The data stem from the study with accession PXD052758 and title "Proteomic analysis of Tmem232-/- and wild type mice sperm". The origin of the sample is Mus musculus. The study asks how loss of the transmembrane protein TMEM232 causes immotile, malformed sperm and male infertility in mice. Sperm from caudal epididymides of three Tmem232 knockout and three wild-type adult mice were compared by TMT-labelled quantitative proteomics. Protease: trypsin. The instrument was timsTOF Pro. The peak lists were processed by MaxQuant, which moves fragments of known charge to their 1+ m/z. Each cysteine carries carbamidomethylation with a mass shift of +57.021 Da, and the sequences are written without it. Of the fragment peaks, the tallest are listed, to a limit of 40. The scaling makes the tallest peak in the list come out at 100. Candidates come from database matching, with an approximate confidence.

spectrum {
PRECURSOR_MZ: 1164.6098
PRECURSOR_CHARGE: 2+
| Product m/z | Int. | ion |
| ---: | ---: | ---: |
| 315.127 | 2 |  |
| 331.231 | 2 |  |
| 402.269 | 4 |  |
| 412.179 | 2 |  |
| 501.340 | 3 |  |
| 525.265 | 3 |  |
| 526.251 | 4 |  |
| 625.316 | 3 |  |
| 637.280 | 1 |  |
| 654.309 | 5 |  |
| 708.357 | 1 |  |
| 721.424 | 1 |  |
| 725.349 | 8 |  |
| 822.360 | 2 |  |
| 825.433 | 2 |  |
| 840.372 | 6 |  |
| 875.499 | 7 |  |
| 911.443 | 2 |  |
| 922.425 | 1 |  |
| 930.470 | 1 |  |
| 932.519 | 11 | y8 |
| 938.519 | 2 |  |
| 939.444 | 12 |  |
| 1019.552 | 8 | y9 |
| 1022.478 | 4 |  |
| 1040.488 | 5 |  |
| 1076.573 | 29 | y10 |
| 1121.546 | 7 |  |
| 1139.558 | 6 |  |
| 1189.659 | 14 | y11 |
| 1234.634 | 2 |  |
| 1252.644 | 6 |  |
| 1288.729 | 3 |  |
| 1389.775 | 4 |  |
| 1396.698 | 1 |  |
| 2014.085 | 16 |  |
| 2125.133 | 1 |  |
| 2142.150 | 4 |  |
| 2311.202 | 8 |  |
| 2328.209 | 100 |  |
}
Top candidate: (+26)-NPDVLYPSLNIGSFDLAIPEK - toss-up, 40%; else something unlisted - toss-up, 60%